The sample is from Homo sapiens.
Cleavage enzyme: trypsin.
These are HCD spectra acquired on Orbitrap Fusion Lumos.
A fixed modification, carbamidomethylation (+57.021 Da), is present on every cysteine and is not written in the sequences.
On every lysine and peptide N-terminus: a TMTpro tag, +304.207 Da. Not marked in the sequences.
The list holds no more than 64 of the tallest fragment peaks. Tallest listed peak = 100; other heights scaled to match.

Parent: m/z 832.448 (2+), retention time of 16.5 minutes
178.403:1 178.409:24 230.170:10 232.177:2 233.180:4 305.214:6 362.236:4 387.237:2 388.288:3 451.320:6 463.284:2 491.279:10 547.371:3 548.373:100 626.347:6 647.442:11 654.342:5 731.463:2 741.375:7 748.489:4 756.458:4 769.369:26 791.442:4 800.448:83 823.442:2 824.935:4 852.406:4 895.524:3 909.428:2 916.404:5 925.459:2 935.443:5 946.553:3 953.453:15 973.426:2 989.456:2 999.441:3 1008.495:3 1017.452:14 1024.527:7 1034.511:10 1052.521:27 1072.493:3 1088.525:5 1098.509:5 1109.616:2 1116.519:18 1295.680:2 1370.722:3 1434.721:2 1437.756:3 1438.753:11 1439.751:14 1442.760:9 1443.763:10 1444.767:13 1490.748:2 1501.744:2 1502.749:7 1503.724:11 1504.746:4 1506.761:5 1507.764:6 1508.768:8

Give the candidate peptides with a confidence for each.
GEYDM[Oxidation]TVPK, firm

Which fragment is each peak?
| m/z | ion |
|---|---|
| 305.214 | cleaved tag |
| 362.236 | b1 |
| 451.320 | y1 |
| 463.284 | a2 |
| 491.279 | b2 |
| 548.373 | y2 |
| 626.347 | a3 |
| 647.442 | y3 |
| 654.342 | b3 |
| 731.463 | y4-NH3 |
| 741.375 | a4 |
| 748.489 | y4 |
| 769.369 | b4 |
| 800.448 | prec-CH4SO^2+ |
| 823.442 | prec-H2O^2+ |
| 852.406 | b5-CH4SO |
| 895.524 | y5 |
| 916.404 | b5 |
| 946.553 | y6-CH4SO |
| 953.453 | b6-CH4SO |
| 989.456 | a6 |
| 999.441 | b6-H2O |
| 1017.452 | b6 |
| 1052.521 | b7-CH4SO |
| 1088.525 | a7 |
| 1098.509 | b7-H2O |
| 1109.616 | y7-CH4SO |
| 1116.519 | b7 |

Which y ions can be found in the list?
y1, y2, y3, y4 and y5.

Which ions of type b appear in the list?
b1, b2, b3, b4, b5, b6 and b7.